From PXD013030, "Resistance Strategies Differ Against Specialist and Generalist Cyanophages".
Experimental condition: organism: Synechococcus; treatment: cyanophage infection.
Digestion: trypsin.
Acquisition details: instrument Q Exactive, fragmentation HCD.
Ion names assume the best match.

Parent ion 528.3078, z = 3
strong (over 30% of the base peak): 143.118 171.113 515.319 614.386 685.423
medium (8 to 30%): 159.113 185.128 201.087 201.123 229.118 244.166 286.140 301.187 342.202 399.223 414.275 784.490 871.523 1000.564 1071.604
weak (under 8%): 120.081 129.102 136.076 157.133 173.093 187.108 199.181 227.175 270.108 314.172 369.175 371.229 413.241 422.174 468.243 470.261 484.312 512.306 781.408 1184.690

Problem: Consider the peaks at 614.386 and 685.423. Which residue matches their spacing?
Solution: Measured gap 71.037 versus residue mass 71.037: a match to alanine (A).

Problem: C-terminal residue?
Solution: K, lysine.

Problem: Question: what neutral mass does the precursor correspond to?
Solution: 1581.902 Da. Working: subtract the proton mass 1.00728 from the m/z, then multiply by 3.

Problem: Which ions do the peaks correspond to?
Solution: {"244.166": "y2+ +PK", "301.187": "y3+ +G", "414.275": "y4+ +L", "515.319": "y5+ +T", "614.386": "y6+ +V", "685.423": "y7+ +A", "784.490": "y8+ +V", "871.523": "y9+ +S", "1000.564": "y10+ +E", "1071.604": "y11+ +A", "1184.690": "y12+ +L", "171.113": "b2+ +GI", "286.140": "b3+ +D", "399.223": "b4+ +I", "512.306": "b5+ +L", "129.102": "y1-H2O+", "781.408": "b8-H2O+", "143.118": "a2+", "371.229": "a4+", "484.312": "a5+", "157.133": "int. LA-CO", "159.113": "int. SV-CO", "173.093": "int. AE-CO", "185.128": "int. LA", "187.108": "int. SV", "199.181": "int. IL-CO", "201.087": "int. AE", "201.123": "int. VT", "227.175": "int. IL", "229.118": "int. ID", "314.172": "int. LAE", "342.202": "int. IDI", "413.241": "int. DILA"}

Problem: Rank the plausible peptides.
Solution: GIDILAESVAVTLGPK, very strong

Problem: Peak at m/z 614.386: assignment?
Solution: Peak at m/z 614.386, assigned y6+: the last 6 residues (VTLGPK), charge 1+.

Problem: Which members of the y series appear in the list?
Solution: y2, y3, y4, y5, y6, y7, y8, y9, y10, y11 and y12.